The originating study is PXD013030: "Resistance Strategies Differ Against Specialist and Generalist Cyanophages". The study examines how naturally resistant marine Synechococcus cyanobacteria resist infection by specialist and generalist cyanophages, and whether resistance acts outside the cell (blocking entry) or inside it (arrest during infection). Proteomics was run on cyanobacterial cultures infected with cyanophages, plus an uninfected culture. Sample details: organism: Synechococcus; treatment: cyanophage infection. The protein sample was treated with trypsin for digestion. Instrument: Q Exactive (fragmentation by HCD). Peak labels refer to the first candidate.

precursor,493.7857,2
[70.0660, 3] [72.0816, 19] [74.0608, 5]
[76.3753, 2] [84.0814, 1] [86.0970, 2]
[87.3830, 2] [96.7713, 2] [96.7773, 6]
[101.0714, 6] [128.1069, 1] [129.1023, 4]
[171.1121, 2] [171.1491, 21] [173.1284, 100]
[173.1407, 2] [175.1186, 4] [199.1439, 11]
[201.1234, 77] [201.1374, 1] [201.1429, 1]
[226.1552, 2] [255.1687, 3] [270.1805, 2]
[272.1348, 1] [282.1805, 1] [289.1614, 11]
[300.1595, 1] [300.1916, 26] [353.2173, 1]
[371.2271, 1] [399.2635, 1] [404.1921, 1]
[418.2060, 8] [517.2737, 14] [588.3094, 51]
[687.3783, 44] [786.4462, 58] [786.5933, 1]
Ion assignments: 175.1186 -> y(1) | 289.1614 -> y(2) | 418.2060 -> y(3) | 517.2737 -> y(4) | 588.3094 -> y(5) | 687.3783 -> y(6) | 786.4462 -> y(7) | 201.1234 -> b(2) | 300.1916 -> b(3) | 399.2635 -> b(4) | 272.1348 -> y(2)-NH3 | 282.1805 -> b(3)-H2O | 74.0608 -> a(1) | 173.1284 -> a(2) | 171.1121 -> internal VA | 171.1491 -> internal VV-CO | 199.1439 -> internal VV | 270.1805 -> internal VVA | 72.0816 -> immonium V
Shortlist:
1. TVVVAVENR (near certain, 99%)
Matched intensity: 91%; Cleavages seen: 7 of 8; Neutral mass: 985.557 Da